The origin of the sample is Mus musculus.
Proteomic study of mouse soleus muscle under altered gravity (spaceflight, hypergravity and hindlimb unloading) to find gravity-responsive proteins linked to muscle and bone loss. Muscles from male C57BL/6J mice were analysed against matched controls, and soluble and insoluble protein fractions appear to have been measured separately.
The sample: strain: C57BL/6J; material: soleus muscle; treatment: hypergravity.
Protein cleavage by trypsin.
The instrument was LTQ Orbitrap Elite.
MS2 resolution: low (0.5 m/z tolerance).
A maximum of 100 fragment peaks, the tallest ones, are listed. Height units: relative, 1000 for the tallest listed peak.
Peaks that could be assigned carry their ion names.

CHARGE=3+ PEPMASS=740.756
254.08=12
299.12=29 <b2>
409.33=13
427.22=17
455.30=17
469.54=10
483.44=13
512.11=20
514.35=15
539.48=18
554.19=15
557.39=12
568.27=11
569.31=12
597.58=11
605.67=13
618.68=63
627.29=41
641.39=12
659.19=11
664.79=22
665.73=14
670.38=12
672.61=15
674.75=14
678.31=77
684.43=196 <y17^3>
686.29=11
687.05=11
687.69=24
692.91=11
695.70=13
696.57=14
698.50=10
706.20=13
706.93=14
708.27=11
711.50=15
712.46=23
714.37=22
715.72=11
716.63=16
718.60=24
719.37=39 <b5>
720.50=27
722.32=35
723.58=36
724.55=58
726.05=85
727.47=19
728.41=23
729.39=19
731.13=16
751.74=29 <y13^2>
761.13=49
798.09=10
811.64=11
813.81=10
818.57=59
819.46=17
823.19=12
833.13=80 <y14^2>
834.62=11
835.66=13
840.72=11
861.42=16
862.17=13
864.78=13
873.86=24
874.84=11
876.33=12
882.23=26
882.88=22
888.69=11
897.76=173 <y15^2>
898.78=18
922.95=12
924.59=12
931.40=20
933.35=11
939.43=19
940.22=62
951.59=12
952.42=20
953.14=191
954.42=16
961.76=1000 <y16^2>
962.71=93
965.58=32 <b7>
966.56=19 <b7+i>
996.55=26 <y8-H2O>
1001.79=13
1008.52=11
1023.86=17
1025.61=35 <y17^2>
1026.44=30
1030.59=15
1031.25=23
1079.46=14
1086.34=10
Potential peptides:
  [Carbamidomethyl]-LKQEYFVVAATLQDIIRR: 0.55
  LK[Carbamidomethyl]QEYFVVAATLQDIIRR: 0.25
  anything else: 0.20
Too few site-determining ions to place the modification firmly.